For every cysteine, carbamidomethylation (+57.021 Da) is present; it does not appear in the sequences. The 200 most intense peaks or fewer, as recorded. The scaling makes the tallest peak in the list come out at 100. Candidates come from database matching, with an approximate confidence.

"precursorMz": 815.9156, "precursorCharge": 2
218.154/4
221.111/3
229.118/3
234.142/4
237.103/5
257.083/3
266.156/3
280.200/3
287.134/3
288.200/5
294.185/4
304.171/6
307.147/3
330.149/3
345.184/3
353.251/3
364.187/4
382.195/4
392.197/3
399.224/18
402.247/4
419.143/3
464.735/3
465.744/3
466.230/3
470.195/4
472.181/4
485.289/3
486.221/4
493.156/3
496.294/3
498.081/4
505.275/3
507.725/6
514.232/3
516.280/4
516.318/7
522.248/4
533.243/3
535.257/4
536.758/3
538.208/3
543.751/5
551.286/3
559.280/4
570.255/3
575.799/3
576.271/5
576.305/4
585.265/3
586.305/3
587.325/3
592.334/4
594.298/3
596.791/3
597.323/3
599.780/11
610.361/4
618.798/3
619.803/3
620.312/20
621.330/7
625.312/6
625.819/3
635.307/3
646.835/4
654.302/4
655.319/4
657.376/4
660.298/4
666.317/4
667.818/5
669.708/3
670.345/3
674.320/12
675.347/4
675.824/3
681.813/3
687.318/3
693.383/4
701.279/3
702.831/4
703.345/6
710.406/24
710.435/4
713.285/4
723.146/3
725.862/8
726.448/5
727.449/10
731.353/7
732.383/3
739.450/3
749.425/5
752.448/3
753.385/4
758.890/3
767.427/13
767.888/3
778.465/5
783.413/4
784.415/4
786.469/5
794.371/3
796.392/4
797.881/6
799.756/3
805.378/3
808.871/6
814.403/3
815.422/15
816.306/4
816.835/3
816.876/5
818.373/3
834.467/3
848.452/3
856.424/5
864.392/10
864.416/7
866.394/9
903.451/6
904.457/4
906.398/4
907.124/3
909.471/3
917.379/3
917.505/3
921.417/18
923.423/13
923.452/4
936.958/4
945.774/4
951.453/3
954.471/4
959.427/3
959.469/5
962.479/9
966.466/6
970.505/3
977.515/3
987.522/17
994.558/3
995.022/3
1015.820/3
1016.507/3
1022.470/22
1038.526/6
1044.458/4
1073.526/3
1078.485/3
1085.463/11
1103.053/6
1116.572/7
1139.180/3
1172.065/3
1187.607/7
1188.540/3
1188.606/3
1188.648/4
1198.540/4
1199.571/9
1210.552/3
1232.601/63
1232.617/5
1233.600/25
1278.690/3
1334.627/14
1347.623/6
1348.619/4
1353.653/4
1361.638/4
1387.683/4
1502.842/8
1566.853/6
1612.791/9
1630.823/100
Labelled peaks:
y5 620.31
y7 +PM[+15.9949] 864.39
y8 +G 921.42
y9 +T 1022.47
y11 +PL 1232.62
y12 +D 1347.62
y12 2+ 674.32
b4 399.22
b7 +PLT 710.41
b8 +G 767.43
y6-CH4SO 703.35
y10-H2O 2+ 559.28
b8-H2O 749.43
prec 1630.82
y12 isotope 1348.62
Peptide candidates:
1. VALDPLTGPM[+15.9949]PYQGR 0.90
Elemental formula: C72H115N19O22S | Calculated mass: 1629.8185 Da | Error: -1.1 ppm | Intensity explained: 25% | Bond coverage: 6 of 14 | Protein: Succinate--CoA ligase [ADP-forming] subunit beta (sucC, P0A838) | Residues: 147-161 | Protein's organism: Escherichia coli | Order not shown by the fragments: V1-L3, P5-L6, P9-M10, P11-R15

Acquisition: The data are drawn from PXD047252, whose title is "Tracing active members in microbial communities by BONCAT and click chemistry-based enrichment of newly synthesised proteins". Organisms in this study: Saccharomyces cerevisiae and Escherichia coli str. K-12 substr. W3110. Experimental condition: extract: newly synthesised protein eluate (amino acid-blocked streptavidin beads). Peptides were generated by digestion with trypsin. Measurements were performed with Bruker Daltonics timsTOF series as the instrument.